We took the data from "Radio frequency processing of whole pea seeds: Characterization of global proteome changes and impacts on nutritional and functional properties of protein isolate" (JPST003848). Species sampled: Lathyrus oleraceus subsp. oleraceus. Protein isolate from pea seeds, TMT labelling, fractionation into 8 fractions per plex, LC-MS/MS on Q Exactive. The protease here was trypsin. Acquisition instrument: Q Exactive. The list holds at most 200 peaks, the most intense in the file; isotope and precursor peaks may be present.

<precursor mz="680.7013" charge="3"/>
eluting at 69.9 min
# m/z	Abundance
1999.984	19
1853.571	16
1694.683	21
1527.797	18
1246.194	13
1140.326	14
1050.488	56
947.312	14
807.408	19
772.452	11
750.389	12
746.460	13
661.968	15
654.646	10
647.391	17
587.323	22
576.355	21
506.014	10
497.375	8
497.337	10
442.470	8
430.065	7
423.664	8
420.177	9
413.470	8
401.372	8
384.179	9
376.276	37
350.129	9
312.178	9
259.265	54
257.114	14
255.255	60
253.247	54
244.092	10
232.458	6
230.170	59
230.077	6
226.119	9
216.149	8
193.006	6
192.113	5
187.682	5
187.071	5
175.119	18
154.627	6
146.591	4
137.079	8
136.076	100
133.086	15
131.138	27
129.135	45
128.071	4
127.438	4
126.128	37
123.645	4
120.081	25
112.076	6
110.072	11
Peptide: [+229.1629]-LDEYGQDLMVAAEK[+229.1629] [strong]
Modified residues: a TMT 6/10/11-plex tag on the N-terminus and a TMT 6/10/11-plex tag on K14 | Molecular formula: C84[13C]8H148N18[15N]2O29S | Mass error: +8.3 ppm | Share of listed intensity explained: 44% | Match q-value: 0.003 | Organism: Pisum sativum | Precursor neutral mass: 2039.082 Da | Order not fixed by the main ion series: L1-E3, Q6-D7, L8-M9, A12-E13
Assignments: 376.28 [y1] | 576.36 [y3] | 647.39 [y4] | 746.46 [y5] | 587.32 [b3] | 750.39 [b4] | 807.41 [b5] | 1050.49 [b7] | 136.08 [imm Y] | 230.17 [intact tag] | 126.13 [reporter ion] | 129.14 [reporter ion] | 131.14 [reporter ion] | 137.08 [imm Y 13C]